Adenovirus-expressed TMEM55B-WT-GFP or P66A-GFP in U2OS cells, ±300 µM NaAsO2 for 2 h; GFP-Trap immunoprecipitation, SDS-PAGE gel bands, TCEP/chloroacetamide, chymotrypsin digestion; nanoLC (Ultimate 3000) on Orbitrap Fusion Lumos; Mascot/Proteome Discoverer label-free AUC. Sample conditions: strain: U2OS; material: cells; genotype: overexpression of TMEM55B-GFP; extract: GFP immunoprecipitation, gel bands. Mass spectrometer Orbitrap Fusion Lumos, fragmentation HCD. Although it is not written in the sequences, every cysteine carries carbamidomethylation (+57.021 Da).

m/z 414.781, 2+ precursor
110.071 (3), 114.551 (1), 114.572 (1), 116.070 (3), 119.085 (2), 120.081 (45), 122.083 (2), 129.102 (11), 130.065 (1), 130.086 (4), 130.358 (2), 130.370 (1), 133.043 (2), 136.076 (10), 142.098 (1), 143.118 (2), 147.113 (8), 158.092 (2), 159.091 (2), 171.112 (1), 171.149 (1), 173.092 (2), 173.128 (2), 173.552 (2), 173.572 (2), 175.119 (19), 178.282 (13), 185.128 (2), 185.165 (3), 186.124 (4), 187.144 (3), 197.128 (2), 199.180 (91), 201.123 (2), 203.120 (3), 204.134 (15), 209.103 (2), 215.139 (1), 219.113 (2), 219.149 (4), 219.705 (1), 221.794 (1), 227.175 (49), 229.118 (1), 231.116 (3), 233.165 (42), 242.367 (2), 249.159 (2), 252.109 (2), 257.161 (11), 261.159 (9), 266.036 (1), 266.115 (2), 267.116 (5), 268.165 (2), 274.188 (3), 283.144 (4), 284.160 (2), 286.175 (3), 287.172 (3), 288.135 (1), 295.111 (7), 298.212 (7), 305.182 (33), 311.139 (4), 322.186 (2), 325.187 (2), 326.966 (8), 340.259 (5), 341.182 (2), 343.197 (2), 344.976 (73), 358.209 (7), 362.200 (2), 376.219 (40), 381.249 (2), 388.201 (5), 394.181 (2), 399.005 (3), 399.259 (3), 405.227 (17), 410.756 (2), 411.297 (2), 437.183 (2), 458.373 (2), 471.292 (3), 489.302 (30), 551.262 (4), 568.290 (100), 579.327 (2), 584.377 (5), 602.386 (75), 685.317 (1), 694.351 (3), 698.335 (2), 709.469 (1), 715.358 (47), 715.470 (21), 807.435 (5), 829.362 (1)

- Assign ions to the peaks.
  129.102  y1-H2O
130.086  y1-NH3
147.113  y1
173.092  int. AT
185.128  int. IA
186.124  y2-H2O
199.180  a2
204.134  y2
227.175  b2
268.165  int. IAT-H2O
286.175  int. IAT
287.172  y3-H2O
298.212  int. LIA
305.182  y3
340.259  b3
343.197  int. IATG
358.209  y4-H2O
376.219  y4
399.259  int. LIAT
411.297  int. LLIA
471.292  y5-H2O
489.302  y5
584.377  y6-H2O
602.386  y6
715.470  y7

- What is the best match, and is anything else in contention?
  LLLIATGK
Certainty: confident, 99%

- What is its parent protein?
  Anillin (ANLN, Q9NQW6), residues 762 to 769.